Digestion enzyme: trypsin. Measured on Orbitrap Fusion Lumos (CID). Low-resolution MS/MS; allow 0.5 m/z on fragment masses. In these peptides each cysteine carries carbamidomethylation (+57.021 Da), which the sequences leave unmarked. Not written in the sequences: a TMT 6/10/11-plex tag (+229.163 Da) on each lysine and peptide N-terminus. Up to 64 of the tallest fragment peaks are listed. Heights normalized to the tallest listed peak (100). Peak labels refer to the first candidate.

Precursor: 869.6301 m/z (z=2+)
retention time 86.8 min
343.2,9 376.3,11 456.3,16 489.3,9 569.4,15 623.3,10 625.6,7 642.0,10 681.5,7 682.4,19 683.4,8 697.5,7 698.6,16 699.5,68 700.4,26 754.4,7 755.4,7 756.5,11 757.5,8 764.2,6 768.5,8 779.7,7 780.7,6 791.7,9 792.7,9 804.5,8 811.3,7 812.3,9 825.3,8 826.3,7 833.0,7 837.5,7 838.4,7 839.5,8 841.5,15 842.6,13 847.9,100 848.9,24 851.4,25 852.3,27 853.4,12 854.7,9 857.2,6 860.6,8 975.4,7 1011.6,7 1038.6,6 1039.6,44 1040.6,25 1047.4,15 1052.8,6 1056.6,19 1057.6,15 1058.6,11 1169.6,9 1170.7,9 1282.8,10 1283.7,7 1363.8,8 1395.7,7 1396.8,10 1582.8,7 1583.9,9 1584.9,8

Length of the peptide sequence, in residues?
The peptide has 9 residues.

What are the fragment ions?
376.3: y1 +K
489.3: y2 +I
699.5: y4 +PI
1056.6: y5 +K
1282.8: y7 +LL
642.0: y7^2
698.6: y8^2 +I
343.2: b1 +I
456.3: b2 +I
569.4: b3 +L
682.4: b4 +L
1039.6: b5 +K
625.6: b7^2 +PI
681.5: y4-H2O
1038.6: y5-H2O
1011.6: a5
860.6: precursor-H2O^2
683.4: b4 isotope
700.4: y4 isotope
1040.6: b5 isotope
1057.6: y5 isotope
1283.7: y7 isotope

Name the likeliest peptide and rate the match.
1. IILLKPIIK (99%)

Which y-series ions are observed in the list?
y1, y2, y4, y5, y7 and y8.

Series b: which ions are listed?
b1, b2, b3, b4, b5 and b7.